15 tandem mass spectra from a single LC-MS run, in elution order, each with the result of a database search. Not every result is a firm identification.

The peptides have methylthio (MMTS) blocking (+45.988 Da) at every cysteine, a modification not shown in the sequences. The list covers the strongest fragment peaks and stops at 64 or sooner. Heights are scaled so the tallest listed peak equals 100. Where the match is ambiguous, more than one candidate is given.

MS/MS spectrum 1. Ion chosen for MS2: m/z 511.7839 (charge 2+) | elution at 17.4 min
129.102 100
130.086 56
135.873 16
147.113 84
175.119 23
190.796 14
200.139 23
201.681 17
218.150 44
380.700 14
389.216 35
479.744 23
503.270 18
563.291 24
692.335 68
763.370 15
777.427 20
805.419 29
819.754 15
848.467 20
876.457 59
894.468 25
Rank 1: KRYDEIAK
Confidence in the match: 99%
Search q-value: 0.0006; Taxon: Marchantia polymorpha; Measured neutral mass: 1021.553 Da
Ion assignments: y1-H2O = 129.102 | y1-NH3 = 130.086 | y1 = 147.113 | y2-H2O = 200.139 | y2 = 218.150 | parent-NH3 2+ = 503.270 | b4 = 563.291 | b5 = 692.335 | a6 = 777.427 | b6 = 805.419 | a7 = 848.467 | b7 = 876.457 | y7 = 894.468

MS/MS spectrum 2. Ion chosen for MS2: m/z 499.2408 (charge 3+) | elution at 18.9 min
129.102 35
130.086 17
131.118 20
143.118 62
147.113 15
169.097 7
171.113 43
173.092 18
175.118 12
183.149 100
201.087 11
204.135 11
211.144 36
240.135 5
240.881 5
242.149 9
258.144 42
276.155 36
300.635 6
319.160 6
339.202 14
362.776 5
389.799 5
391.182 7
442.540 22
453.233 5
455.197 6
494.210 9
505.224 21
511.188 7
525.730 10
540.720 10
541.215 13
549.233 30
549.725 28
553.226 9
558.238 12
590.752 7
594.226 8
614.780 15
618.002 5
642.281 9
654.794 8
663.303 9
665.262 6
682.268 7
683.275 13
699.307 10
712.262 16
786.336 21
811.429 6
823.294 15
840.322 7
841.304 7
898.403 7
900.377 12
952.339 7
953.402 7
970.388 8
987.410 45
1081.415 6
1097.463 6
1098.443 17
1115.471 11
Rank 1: VAPLQSNSGHNDEK
Confidence in the match: 99%
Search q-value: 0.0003; Taxon: Marchantia polymorpha; Measured neutral mass: 1494.701 Da
Ion assignments: y1-H2O = 129.102 | y1-NH3 = 130.086 | a2 = 143.118 | y1 = 147.113 | int AP = 169.097 | b2 = 171.113 | int PL-CO = 183.149 | int PL = 211.144 | int LQ = 242.149 | y2-H2O = 258.144 | y2 = 276.155 | int PLQ = 339.202 | y3 = 391.182 | y12 3+ = 442.540 | y9 2+ = 494.210 | y4 = 505.224 | y10-H2O 2+ = 549.233 | y10-NH3 2+ = 549.725 | y10 2+ = 558.238 | y11 2+ = 614.780 | y5 = 642.281 | y12-NH3 2+ = 654.794 | y12 2+ = 663.303 | y6 = 699.307 | y7 = 786.336 | y8 = 900.377 | y9-NH3 = 970.388 | y9 = 987.410 | y10-H2O = 1097.463 | y10-NH3 = 1098.443 | y10 = 1115.471

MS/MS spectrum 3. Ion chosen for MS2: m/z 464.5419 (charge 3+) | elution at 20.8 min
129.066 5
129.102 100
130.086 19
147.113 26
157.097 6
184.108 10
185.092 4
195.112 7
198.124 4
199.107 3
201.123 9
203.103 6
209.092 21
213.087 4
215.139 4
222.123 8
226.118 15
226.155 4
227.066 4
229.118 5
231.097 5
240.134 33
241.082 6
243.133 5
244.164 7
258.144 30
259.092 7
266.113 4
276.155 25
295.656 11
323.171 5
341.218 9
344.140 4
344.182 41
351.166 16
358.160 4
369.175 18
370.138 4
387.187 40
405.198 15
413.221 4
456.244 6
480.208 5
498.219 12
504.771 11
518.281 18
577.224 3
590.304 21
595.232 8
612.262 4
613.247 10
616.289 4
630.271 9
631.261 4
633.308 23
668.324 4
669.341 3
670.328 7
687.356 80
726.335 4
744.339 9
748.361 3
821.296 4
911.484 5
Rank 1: EKEEDQDLEEK
Confidence in the match: 99%
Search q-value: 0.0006; Taxon: Marchantia polymorpha; Measured neutral mass: 1390.604 Da
Ion assignments: y1-H2O = 129.102 | y1-NH3 = 130.086 | y1 = 147.113 | b3-H2O 2+ = 185.092 | y3 2+ = 203.103 | b2-H2O = 240.134 | b2 = 258.144 | y2 = 276.155 | int DLE = 358.160 | b3-H2O = 369.175 | b3 = 387.187 | y3 = 405.198 | b4-H2O = 498.219 | y4 = 518.281 | b5-H2O = 613.247 | b5 = 631.261 | y5 = 633.308 | y6-NH3 = 744.339

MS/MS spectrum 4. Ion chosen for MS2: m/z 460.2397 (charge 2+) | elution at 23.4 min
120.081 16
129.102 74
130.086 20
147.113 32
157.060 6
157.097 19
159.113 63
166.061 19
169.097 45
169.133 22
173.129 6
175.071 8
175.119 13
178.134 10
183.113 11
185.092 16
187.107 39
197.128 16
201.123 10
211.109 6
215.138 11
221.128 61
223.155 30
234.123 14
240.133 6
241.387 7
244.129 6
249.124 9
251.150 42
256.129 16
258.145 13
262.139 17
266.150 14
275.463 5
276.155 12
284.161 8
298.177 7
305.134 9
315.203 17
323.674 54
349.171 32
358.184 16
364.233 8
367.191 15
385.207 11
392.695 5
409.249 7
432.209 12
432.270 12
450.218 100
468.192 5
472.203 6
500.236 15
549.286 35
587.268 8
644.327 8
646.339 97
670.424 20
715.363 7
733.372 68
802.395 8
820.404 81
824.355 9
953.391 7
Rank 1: VSSPVTSDK
Confidence in the match: 99%
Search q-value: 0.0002; Measured neutral mass: 918.465 Da
Ion assignments: y1-H2O = 129.102 | y1-NH3 = 130.086 | y1 = 147.113 | int SS-H2O = 157.060 | int SP-CO = 157.097 | a2 = 159.113 | b2-H2O = 169.097 | int PV-CO = 169.133 | int VT-CO = 173.129 | int SS = 175.071 | int VT-H2O = 183.113 | int SP = 185.092 | b2 = 187.107 | int PV = 197.128 | int VT = 201.123 | y2-H2O = 244.129 | b3-H2O = 256.129 | y2 = 262.139 | int SPV-H2O = 266.150 | int SPV = 284.161 | int PVT = 298.177 | y6 2+ = 323.674 | y3 = 349.171 | y7-H2O 2+ = 358.184 | y7 2+ = 367.191 | int SPVT = 385.207 | y4-H2O = 432.209 | y4 = 450.218 | int PVTSD = 500.236 | y5 = 549.286 | y6 = 646.339 | y7-H2O = 715.363 | y7 = 733.372 | y8-H2O = 802.395 | y8 = 820.404

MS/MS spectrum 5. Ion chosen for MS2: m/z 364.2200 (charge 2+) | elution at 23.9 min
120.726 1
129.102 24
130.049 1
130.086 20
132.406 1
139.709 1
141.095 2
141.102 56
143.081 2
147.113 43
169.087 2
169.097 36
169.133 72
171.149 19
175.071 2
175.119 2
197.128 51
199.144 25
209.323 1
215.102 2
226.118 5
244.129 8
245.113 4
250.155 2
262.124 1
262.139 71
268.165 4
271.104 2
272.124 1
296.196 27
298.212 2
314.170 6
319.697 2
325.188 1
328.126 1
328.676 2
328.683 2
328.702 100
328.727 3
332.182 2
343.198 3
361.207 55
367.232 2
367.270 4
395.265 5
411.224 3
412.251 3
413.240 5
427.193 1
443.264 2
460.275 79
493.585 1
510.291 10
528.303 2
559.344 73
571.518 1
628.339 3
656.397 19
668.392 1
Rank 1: APVVVDK
Confidence in the match: 99%
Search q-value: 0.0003; Taxon: Marchantia polymorpha; Measured neutral mass: 726.425 Da
Ion assignments: y1-H2O = 129.102 | y1-NH3 = 130.086 | a2 = 141.102 | y1 = 147.113 | b2 = 169.097 | int PV-CO = 169.133 | int VV-CO = 171.149 | int PV = 197.128 | int VV = 199.144 | int VD = 215.102 | y2-H2O = 244.129 | y2-NH3 = 245.113 | b3-H2O = 250.155 | y2 = 262.139 | b3 = 268.165 | int PVV = 296.196 | int VVV = 298.212 | int VVD = 314.170 | y6-H2O 2+ = 319.697 | y6 2+ = 328.702 | y3-H2O = 343.198 | y3 = 361.207 | b4 = 367.232 | int PVVV = 395.265 | int VVVD = 413.240 | y4 = 460.275 | int PVVVD = 510.291 | y5 = 559.344 | y6 = 656.397

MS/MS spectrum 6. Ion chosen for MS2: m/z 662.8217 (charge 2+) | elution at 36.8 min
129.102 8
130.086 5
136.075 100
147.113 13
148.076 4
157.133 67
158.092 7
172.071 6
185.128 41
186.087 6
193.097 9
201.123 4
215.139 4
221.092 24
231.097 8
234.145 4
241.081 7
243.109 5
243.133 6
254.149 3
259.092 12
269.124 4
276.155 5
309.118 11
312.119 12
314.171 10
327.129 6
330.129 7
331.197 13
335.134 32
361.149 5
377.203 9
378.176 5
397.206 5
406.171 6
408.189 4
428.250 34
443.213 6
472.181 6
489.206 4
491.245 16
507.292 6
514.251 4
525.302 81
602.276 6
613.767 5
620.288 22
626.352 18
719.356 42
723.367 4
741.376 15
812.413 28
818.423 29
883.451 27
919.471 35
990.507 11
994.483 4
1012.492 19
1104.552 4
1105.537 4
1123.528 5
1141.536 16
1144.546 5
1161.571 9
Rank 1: YGNATVVENTEK
Confidence in the match: 99%
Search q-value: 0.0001; Taxon: Marchantia polymorpha; Measured neutral mass: 1323.629 Da
Ion assignments: y1-H2O = 129.102 | y1-NH3 = 130.086 | Y immonium = 136.075 | y1 = 147.113 | int NA-CO = 158.092 | int GN = 172.071 | int NA = 186.087 | a2 = 193.097 | int TV = 201.123 | b2 = 221.092 | int TE = 231.097 | int GNA = 243.109 | y2 = 276.155 | b3 = 335.134 | y3 = 377.203 | a4 = 378.176 | b4 = 406.171 | b5-H2O = 489.206 | y4 = 491.245 | y5-H2O = 602.276 | y5 = 620.288 | y6 = 719.356 | y7 = 818.423 | y8 = 919.471 | y9 = 990.507 | y10 = 1104.552 | y11-NH3 = 1144.546 | y11 = 1161.571

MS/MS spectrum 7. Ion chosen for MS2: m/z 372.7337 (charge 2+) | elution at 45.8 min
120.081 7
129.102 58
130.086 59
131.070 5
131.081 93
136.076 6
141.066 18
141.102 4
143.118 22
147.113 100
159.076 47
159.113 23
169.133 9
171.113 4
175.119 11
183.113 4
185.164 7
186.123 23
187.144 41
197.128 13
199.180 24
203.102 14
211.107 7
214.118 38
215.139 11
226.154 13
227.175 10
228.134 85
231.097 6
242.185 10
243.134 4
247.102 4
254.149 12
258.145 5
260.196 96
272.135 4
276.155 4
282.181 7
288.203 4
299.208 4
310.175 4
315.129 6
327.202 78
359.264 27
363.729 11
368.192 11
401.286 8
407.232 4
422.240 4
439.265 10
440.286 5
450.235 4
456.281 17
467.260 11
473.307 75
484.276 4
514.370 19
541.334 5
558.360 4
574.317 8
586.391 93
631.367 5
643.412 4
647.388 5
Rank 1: GTLNVLK
Confidence in the match: 99%
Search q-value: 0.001; Measured neutral mass: 743.453 Da
Ion assignments: y1-H2O = 129.102 | y1-NH3 = 130.086 | a2 = 131.081 | b2-H2O = 141.066 | y1 = 147.113 | b2 = 159.076 | int NV-CO = 186.123 | int TL-CO = 187.144 | int TL-H2O = 197.128 | int NV = 214.118 | int TL = 215.139 | int LN = 228.134 | y2-H2O = 242.185 | b3-H2O = 254.149 | y2 = 260.196 | int LNV = 327.202 | y3 = 359.264 | parent-H2O 2+ = 363.729 | b4-H2O = 368.192 | int LNVL = 440.286 | y4-NH3 = 456.281 | b5-H2O = 467.260 | y4 = 473.307 | y5 = 586.391

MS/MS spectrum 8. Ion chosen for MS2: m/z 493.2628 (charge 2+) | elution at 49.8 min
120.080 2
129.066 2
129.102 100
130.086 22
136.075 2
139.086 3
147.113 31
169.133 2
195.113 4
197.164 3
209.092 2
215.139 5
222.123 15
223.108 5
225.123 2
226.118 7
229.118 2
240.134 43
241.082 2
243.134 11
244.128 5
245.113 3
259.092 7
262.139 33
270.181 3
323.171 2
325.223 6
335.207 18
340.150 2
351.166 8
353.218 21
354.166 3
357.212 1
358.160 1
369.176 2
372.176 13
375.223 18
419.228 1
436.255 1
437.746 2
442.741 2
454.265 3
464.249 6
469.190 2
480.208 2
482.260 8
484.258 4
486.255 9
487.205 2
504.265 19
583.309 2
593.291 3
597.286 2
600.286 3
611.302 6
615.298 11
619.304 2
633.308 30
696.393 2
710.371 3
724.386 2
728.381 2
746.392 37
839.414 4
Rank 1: [-17.0265]-QKLEELDK
Confidence in the match: 99%
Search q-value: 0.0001; Measured neutral mass: 984.511 Da
Ion assignments: y1-H2O = 129.102 | y1-NH3 = 130.086 | y1 = 147.113 | int LE-CO = 215.139 | b2-H2O = 222.123 | b2-NH3 = 223.108 | int LE-H2O = 225.123 | int LD = 229.118 | b2 = 240.134 | int EE-H2O = 241.082 | int LE = 243.134 | y2-H2O = 244.128 | y2-NH3 = 245.113 | int EE = 259.092 | y2 = 262.139 | a3 = 325.223 | b3-H2O = 335.207 | int ELD-H2O = 340.150 | b3 = 353.218 | int LEE-H2O = 354.166 | y3-H2O = 357.212 | int ELD = 358.160 | int LEE = 372.176 | y3 = 375.223 | y7 2+ = 437.746 | a4 = 454.265 | b4-H2O = 464.249 | b4 = 482.260 | parent-H2O 2+ = 484.258 | y4-H2O = 486.255 | int EELD = 487.205 | y4 = 504.265 | a5 = 583.309 | b5-H2O = 593.291 | b5 = 611.302 | y5-H2O = 615.298 | y5 = 633.308 | a6 = 696.393 | b6 = 724.386 | y6-H2O = 728.381 | y6 = 746.392 | b7 = 839.414

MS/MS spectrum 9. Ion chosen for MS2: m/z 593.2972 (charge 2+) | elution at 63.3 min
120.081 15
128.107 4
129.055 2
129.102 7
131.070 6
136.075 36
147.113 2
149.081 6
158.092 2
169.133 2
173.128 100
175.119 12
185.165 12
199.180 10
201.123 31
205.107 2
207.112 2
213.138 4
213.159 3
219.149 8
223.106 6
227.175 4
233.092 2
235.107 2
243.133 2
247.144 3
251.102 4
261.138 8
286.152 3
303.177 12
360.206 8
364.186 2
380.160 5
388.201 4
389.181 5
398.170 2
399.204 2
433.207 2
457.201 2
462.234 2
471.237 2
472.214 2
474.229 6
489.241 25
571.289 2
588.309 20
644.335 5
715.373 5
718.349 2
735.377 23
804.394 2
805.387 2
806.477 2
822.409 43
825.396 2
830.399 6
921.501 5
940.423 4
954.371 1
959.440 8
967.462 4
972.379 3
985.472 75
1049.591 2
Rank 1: TVYSFVGEQR
Confidence in the match: 99%
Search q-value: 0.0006; Measured neutral mass: 1184.580 Da
Ion assignments: F immonium = 120.081 | Y immonium = 136.075 | y1-NH3 = 158.092 | a2 = 173.128 | y1 = 175.119 | b2 = 201.123 | int SF-CO = 207.112 | int FV-CO = 219.149 | int YS-CO = 223.106 | int YS-H2O = 233.092 | int SF = 235.107 | int FV = 247.144 | int YS = 251.102 | y2-NH3 = 286.152 | y2 = 303.177 | b3 = 364.186 | int YSF-H2O = 380.160 | int YSF = 398.170 | b4-H2O = 433.207 | y4-NH3 = 472.214 | y4 = 489.241 | y5 = 588.309 | y6-NH3 = 718.349 | y6 = 735.377 | y7-H2O = 804.394 | y7-NH3 = 805.387 | y7 = 822.409 | y8-H2O = 967.462 | y8 = 985.472

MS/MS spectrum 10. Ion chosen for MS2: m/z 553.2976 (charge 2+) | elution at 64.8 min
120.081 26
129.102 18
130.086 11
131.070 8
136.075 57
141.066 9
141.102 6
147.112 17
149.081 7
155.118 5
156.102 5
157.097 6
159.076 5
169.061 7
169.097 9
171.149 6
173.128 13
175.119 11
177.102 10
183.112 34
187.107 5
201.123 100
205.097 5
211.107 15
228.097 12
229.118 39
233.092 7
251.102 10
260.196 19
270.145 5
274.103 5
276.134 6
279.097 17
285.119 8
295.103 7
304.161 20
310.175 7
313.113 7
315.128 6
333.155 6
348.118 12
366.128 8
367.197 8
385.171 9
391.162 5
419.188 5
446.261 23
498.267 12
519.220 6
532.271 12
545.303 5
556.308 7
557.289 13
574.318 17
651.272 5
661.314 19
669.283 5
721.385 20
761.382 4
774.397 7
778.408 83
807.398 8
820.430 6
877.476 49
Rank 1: EVVGFQGELK
Confidence in the match: 99%
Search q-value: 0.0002; Taxon: Marchantia polymorpha; Measured neutral mass: 1104.581 Da
Ion assignments: F immonium = 120.081 | y1-H2O = 129.102 | y1-NH3 = 130.086 | y1 = 147.112 | int VG = 157.097 | int GF-CO = 177.102 | a2 = 201.123 | int GF = 205.097 | b2-H2O = 211.107 | b2 = 229.118 | y2 = 260.196 | int FQ = 276.134 | b3-H2O = 310.175 | int QGE = 315.128 | int GFQ = 333.155 | b4-H2O = 367.197 | y4 = 446.261 | b5 = 532.271 | y5-H2O = 556.308 | y5-NH3 = 557.289 | y5 = 574.318 | y6 = 721.385 | y7-NH3 = 761.382 | y7 = 778.408 | y8 = 877.476

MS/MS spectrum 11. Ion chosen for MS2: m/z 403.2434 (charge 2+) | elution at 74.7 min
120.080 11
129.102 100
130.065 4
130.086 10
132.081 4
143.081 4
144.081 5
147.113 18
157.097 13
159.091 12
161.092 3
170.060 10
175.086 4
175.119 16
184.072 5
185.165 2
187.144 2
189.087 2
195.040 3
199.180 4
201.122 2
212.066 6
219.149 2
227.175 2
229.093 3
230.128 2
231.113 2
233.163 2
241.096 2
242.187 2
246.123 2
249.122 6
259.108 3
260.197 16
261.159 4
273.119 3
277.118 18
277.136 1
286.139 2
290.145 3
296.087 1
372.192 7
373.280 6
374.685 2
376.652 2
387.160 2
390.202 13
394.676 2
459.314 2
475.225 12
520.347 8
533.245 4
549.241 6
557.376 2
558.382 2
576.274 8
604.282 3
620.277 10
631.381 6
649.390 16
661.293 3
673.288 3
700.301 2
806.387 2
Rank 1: GVEFLIK
Confidence in the match: 95%
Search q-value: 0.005; Taxon: Marchantia polymorpha; Measured neutral mass: 804.472 Da
Ion assignments: F immonium = 120.080 | a2 = 129.102 | y1-NH3 = 130.086 | y1 = 147.113 | b2 = 157.097 | int LI-CO = 199.180 | int LI = 227.175 | int FL-CO = 233.163 | y2-H2O = 242.187 | int EF-CO = 249.122 | int EF-H2O = 259.108 | y2 = 260.197 | int FL = 261.159 | int EF = 277.118 | b3 = 286.139 | int EFL-H2O = 372.192 | y3 = 373.280 | int EFL = 390.202 | y4 = 520.347 | y5-H2O = 631.381 | y5 = 649.390

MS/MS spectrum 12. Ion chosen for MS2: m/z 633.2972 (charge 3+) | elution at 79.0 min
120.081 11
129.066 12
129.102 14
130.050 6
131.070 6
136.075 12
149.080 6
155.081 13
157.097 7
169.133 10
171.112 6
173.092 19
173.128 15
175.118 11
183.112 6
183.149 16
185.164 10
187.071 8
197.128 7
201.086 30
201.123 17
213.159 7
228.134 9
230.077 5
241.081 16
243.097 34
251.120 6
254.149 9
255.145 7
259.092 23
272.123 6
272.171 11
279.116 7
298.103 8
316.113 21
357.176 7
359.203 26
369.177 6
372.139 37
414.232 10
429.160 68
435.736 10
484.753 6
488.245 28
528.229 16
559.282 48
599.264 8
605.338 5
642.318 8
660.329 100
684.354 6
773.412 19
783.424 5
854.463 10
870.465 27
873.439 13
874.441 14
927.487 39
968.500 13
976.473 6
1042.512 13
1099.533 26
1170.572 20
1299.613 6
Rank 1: [+42.0106]-AEEGVAEAGDGPITAESPR
Confidence in the match: 99%
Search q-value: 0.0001; Measured neutral mass: 1896.870 Da
Ion assignments: int AG = 129.066 | int GV-CO = 129.102 | int GP = 155.081 | int GV = 157.097 | int VA = 171.112 | int TA = 173.092 | y1 = 175.118 | int EG = 187.071 | int AE = 201.086 | int GVA = 228.134 | int GDG = 230.077 | int EE-H2O = 241.081 | b2 = 243.097 | y2-NH3 = 255.145 | int EE = 259.092 | int AEA = 272.123 | y2 = 272.171 | int EEG-H2O = 298.103 | int EEG = 316.113 | int EGVA = 357.176 | y3 = 359.203 | b3 = 372.139 | b4 = 429.160 | y8 2+ = 435.736 | y4 = 488.245 | b5 = 528.229 | y5 = 559.282 | b6 = 599.264 | y6-H2O = 642.318 | y6 = 660.329 | y7 = 773.412 | y8 = 870.465 | y9 = 927.487 | y10 = 1042.512 | y11 = 1099.533 | y12 = 1170.572 | y13 = 1299.613

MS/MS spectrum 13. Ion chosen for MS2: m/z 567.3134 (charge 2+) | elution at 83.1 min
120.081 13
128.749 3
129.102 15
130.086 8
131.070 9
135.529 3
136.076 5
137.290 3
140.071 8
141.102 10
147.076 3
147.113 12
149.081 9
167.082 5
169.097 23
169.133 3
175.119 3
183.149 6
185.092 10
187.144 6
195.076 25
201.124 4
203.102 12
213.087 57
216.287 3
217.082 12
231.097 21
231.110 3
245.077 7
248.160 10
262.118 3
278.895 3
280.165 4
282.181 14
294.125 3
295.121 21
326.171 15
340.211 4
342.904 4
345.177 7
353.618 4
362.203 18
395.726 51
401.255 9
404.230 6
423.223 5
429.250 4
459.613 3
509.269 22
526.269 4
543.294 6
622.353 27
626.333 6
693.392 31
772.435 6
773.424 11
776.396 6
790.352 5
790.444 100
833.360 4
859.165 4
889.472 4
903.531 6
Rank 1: ETLPALFNTK
Confidence in the match: 99%
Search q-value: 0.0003; Measured neutral mass: 1132.612 Da
Ion assignments: F immonium = 120.081 | y1-H2O = 129.102 | y1-NH3 = 130.086 | int PA-CO = 141.102 | y1 = 147.113 | int PA = 169.097 | a2 = 203.102 | b2-H2O = 213.087 | b2 = 231.097 | y2 = 248.160 | int FN = 262.118 | int LPA = 282.181 | b3-H2O = 326.171 | y3-NH3 = 345.177 | y3 = 362.203 | y7 2+ = 395.726 | b4-H2O = 423.223 | int PALF = 429.250 | y4 = 509.269 | int PALFN = 543.294 | y5 = 622.353 | y6 = 693.392 | y7-NH3 = 773.424 | y7 = 790.444 | y8 = 903.531

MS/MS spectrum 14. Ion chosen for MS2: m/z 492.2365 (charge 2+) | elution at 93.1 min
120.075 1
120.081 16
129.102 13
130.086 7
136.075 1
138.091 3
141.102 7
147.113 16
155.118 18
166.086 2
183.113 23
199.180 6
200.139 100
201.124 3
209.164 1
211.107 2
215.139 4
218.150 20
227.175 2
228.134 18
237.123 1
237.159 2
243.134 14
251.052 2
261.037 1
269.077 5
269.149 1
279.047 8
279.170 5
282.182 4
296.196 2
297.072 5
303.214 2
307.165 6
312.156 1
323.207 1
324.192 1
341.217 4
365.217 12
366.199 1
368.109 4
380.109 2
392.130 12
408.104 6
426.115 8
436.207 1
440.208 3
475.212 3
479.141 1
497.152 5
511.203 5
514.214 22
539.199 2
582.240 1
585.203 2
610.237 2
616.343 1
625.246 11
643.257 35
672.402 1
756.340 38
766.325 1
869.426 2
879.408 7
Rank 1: NLIECFAK
Confidence in the match: 50%
Alternatives: NIIECFAK (confidence 50%)
Measured neutral mass: 982.458 Da
Ion assignments (best match): F immonium = 120.081 | y1-H2O = 129.102 | y1-NH3 = 130.086 | y1 = 147.113 | int LI-CO = 199.180 | a2 = 200.139 | y2-NH3 = 201.124 | b2-NH3 = 211.107 | int IE-CO = 215.139 | y2 = 218.150 | int LI = 227.175 | b2 = 228.134 | int IE = 243.134 | int EC-CO = 251.052 | int EC-H2O = 261.037 | int CF-CO = 269.077 | int EC = 279.047 | int CF = 297.072 | b3-H2O = 323.207 | b3-NH3 = 324.192 | b3 = 341.217 | y3 = 365.217 | int CFA = 368.109 | int IEC = 392.130 | int ECF-H2O = 408.104 | int ECF = 426.115 | int ECFA = 497.152 | y4 = 514.214 | int IECF = 539.199 | y5-H2O = 625.246 | y5 = 643.257 | y6 = 756.340 | b6 = 766.325 | y7 = 869.426

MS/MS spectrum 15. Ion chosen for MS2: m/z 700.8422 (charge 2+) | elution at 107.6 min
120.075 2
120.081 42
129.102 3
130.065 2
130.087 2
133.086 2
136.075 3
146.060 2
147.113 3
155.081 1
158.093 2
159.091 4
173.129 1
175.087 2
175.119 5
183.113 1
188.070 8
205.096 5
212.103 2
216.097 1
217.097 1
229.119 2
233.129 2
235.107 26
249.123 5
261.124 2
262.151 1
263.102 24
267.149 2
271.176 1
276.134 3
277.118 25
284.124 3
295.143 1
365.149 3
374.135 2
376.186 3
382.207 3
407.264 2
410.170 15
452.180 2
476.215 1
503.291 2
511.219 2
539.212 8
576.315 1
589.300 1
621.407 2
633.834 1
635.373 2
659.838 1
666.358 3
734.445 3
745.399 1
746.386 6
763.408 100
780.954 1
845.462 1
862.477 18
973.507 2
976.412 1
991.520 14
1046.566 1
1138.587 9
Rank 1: DFFEVPYSQLR
Confidence in the match: 99%
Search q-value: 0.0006; Measured neutral mass: 1399.670 Da
Ion assignments: F immonium = 120.081 | Y immonium = 136.075 | y1-NH3 = 158.093 | y1 = 175.119 | int SQ = 216.097 | int EV = 229.119 | int PY-CO = 233.129 | a2 = 235.107 | int FE-CO = 249.123 | int PY = 261.124 | b2 = 263.102 | int FF-CO = 267.149 | y2-NH3 = 271.176 | int FE = 277.118 | int FF = 295.143 | int FEV = 376.186 | y6 2+ = 382.207 | b3 = 410.170 | int PYSQ = 476.215 | y4 = 503.291 | a4 = 511.219 | b4 = 539.212 | int PYSQL = 589.300 | y5 = 666.358 | y6-H2O = 745.399 | y6-NH3 = 746.386 | y6 = 763.408 | y7 = 862.477 | y8-H2O = 973.507 | y8 = 991.520 | y9 = 1138.587

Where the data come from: Sample from Marchantia polymorpha. Digestion protease: trypsin. Instrument = Orbitrap Exploris 480; fragmentation = HCD.